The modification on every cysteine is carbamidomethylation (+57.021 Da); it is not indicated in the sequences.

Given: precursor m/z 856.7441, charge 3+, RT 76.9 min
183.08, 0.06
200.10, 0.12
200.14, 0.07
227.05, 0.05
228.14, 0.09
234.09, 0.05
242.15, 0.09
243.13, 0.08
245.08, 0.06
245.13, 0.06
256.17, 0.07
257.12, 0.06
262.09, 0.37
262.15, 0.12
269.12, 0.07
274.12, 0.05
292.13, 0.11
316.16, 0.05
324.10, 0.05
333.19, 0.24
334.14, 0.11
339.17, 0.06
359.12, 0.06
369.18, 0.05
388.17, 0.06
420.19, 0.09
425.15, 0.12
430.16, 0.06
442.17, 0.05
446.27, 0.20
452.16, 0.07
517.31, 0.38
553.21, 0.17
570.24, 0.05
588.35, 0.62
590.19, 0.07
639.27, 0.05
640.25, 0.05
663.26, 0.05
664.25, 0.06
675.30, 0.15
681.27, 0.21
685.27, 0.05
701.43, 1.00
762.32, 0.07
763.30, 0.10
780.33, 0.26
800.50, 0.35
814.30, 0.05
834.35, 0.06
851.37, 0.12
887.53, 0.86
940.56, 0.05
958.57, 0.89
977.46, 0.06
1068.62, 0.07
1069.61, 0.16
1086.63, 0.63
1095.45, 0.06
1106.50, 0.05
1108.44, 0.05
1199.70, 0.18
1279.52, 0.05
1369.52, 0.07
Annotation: 262.15: y2+ +SR, 333.19: y3+ +A, 446.27: y4+ +L, 517.31: y5+ +A, 588.35: y6+ +A, 701.43: y7+ +I, 800.50: y8+ +V, 887.53: y9+ +S, 958.57: y10+ +A, 1086.63: y11+ +Q, 1199.70: y12+ +L, 262.09: b2+ +TC, 425.15: b3+ +Y, 553.21: b4+ +Q, 681.27: b5+ +Q, 780.33: b6+ +V, 851.37: b7+ +A, 1095.45: b9+ +DE, 1369.52: b11+ +NC, 245.13: y2-NH3+, 316.16: y3-NH3+, 940.56: y10-H2O+, 1068.62: y11-H2O+, 1069.61: y11-NH3+, 663.26: b5-H2O+, 762.32: b6-H2O+, 763.30: b6-NH3+, 834.35: b7-NH3+, 234.09: a2+, 200.10: int(QA), 200.14: int(QV-CO), 228.14: int(QV), 242.15: int(LQ), 245.08: int(DE), 256.17: int(IAA), 257.12: int(QQ), 274.12: int(CL), 292.13: int(YQ), 324.10: int(CY), 359.12: int(DEN), 388.17: int(NCL), 420.19: int(YQQ), 430.16: int(ADEN), 452.16: int(CYQ)
Assignment: TCYQQVADENCLQASVIAALASR (confidence 99%)
Modifications: only the fixed ones
Molecular formula: C106H174N32O38S2
Calculated monoisotopic mass: 2567.2108 Da
Mass error: -0.1 ppm
Matched intensity: 87%
Species: Elysia crispata
Precursor neutral mass: 2567.210 Da
Residues whose order the peaks leave open: T1-C2, D8-E9, N10-C11, S22-R23

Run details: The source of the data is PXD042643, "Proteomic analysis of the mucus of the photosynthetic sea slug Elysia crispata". The origin of the sample is Elysia crispata. Experimental condition: material: mucus; time: adult. Digestion enzyme: trypsin. The spectra come from Q Exactive, and fragmentation was by HCD.